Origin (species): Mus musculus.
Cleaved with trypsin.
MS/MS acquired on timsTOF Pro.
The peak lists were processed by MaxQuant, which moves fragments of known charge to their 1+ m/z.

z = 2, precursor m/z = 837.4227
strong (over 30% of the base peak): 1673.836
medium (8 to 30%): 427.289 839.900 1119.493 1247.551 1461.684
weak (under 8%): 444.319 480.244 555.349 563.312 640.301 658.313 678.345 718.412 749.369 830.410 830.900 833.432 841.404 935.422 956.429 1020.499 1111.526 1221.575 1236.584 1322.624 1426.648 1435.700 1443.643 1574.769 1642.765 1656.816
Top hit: VLK[hydroxyisobutyryl]QYDYDSSTIR
Confidence: 0.90
PTMs: hydroxyisobutyrylation on K3
Chemical formula: C74H116N18O26
Precursor error: +0.0 ppm
Share of listed intensity explained: 81%
Bonds covered: 8 of 12
Protein: Protein Niban 1 (Niban1, Q3UW53)
Location: 479-491
Taxon: Mus musculus
Observed mass: 1672.831 Da
Fragment assignments: {"b3": 427.29, "b4": 555.35, "y5": 563.31, "y6": 678.35, "b5": 718.41, "b6": 833.43, "y7": 841.40, "y8": 956.43, "b8": 1111.53, "y9": 1119.49, "y10": 1247.55, "y11": 1461.68, "y12": 1574.77, "precursor": 1673.84}